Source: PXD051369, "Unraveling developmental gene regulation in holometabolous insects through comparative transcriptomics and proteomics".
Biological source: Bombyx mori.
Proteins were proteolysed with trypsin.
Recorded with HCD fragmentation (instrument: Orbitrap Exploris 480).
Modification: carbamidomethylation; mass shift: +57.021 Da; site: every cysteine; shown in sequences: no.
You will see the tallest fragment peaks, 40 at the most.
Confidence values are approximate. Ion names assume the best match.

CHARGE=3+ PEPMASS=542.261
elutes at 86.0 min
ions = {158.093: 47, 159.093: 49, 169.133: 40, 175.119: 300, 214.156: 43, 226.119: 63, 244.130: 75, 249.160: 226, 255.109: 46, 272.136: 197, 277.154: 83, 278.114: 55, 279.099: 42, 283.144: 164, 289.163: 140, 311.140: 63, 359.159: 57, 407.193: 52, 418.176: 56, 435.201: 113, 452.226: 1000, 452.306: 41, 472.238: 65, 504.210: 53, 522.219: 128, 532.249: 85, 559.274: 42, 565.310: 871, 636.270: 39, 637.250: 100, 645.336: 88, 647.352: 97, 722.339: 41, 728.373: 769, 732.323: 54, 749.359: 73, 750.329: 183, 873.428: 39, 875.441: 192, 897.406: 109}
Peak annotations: 175.12 y1 +R, 289.16 y2 +N, 452.23 y3 +Y, 565.31 y4 +I, 728.37 y5 +Y, 875.44 y6 +F, 279.10 b2 +YD, 407.19 b3 +K, 522.22 b4 +D, 637.25 b5 +N(+0.98), 750.33 b6 +L, 897.41 b7 +F, 158.09 y1-NH3, 272.14 y2-NH3, 435.20 y3-NH3, 504.21 b4-H2O, 732.32 b6-H2O, 722.34 a6, 244.13 internal DK, 249.16 internal YI-CO, 277.15 internal YI, 278.11 internal YN, 283.14 internal FY-CO, 311.14 internal FY, 359.16 internal DKD, 472.24 internal KDN(+0.98)L
Candidates, best first:
1. YDKDN(+0.98)LFYIYNR	99%
Modified residues: deamidation on N5 | Calculated monoisotopic mass: 1623.7569 Da | Cleavages seen: 10 of 11 | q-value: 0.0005 | Precursor neutral mass: 1623.761 Da | Order not shown by the fragments: Y1-D2